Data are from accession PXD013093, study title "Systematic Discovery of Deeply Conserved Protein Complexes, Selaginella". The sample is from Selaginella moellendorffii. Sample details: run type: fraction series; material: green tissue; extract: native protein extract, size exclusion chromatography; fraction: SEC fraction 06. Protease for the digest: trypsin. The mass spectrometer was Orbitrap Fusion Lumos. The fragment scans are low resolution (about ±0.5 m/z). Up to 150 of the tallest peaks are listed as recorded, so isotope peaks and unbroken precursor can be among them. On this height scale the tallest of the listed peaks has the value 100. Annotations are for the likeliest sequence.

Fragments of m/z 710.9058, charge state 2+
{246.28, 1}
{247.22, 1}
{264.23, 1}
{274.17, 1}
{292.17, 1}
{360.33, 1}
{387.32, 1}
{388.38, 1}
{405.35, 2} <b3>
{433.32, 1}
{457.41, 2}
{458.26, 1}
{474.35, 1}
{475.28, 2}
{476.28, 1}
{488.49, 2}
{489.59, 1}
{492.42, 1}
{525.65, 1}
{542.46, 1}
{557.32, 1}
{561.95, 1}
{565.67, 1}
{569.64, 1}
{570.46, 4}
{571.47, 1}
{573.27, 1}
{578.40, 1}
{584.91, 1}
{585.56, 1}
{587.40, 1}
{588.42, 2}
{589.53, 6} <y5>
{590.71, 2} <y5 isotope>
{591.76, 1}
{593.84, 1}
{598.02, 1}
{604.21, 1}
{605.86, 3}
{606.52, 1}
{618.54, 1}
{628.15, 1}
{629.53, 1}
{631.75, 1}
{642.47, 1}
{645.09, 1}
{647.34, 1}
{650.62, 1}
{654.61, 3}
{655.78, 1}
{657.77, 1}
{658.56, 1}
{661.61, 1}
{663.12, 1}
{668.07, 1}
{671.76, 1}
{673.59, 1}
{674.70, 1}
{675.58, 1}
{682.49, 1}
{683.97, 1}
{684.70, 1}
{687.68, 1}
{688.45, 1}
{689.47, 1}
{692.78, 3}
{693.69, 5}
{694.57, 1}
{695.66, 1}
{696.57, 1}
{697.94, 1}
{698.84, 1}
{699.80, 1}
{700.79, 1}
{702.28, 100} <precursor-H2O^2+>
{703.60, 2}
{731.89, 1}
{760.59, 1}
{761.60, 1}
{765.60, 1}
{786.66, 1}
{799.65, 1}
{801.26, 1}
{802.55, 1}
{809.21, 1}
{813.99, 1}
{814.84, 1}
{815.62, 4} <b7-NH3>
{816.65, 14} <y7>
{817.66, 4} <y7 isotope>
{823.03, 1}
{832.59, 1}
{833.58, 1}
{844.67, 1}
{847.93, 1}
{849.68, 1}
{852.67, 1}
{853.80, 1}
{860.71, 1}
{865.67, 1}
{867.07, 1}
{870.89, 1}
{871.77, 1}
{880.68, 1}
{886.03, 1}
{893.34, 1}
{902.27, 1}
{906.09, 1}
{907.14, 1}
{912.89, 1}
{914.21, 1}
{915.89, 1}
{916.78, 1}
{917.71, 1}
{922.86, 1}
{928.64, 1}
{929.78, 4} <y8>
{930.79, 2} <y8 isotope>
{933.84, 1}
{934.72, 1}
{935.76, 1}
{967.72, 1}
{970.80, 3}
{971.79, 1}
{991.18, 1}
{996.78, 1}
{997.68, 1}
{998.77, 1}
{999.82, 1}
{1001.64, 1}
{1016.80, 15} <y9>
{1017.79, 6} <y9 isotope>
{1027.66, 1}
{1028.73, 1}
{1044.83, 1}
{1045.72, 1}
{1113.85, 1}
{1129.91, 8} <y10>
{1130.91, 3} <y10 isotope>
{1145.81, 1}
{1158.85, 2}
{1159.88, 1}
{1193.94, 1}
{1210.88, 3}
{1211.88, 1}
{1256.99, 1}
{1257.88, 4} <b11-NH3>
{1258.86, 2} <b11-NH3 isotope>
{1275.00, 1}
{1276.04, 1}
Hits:
- QYISLNITELVK (high)
Modifications: none
Precursor mass error: -0.2 ppm
Explained intensity: 62%
Bond coverage: 5 of 11
Neutral mass: 1419.797 Da